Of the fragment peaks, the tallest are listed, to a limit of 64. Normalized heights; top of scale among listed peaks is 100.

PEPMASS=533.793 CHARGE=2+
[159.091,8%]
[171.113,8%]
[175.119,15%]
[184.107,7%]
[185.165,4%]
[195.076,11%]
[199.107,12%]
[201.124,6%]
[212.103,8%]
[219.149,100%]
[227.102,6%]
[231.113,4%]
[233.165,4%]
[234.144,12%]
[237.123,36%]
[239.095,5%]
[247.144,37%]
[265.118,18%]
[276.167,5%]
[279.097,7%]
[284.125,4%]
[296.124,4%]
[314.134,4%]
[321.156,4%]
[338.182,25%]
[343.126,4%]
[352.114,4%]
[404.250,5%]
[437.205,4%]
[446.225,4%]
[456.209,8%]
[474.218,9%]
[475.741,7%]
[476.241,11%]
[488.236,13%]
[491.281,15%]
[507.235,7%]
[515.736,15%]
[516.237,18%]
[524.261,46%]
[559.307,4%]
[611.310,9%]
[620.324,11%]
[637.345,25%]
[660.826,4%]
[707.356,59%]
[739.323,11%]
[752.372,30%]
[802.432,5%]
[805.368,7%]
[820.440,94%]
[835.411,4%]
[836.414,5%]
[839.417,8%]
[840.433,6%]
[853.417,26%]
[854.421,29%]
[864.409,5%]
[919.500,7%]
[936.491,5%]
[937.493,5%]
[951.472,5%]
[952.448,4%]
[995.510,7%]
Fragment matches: y2 234.144; y4 404.250; y5 491.281; y6 620.324; y7 707.356; y8 820.440; y9 919.500; b2 247.144; y8-H2O 802.432; a2 219.149
Potential peptides:
- FVISESGISK	near certain, 99%
Mods: none; Molecular formula: C48H79N11O16; Calculated mass: 1065.5706 Da; Matched intensity: 39%; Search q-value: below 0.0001; Protein: Indole-3-glycerol phosphate synthase (trpC, O67657); Location: 211-220; Species: Aquifex aeolicus
Further peaks fit a co-eluting peptide: NPTDIWYR, charge 2, m/z 532.76; its peaks: y1 175.119; b2 212.103; y2 338.182; y3 524.261; y4 637.345; y5 752.372; y6 853.417

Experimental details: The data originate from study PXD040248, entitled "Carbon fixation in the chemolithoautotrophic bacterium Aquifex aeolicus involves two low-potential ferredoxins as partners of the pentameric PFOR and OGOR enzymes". The sample material stems from Aquifex aeolicus. Sample conditions: strain: VF5; material: cells; medium: SME mineral medium with thiosulfate under H2/CO2; time: late exponential phase; extract: total protein extract (5% SDS), S-Trap digestion. The protein sample was treated with trypsin for digestion. Instrument: Q Exactive, HCD.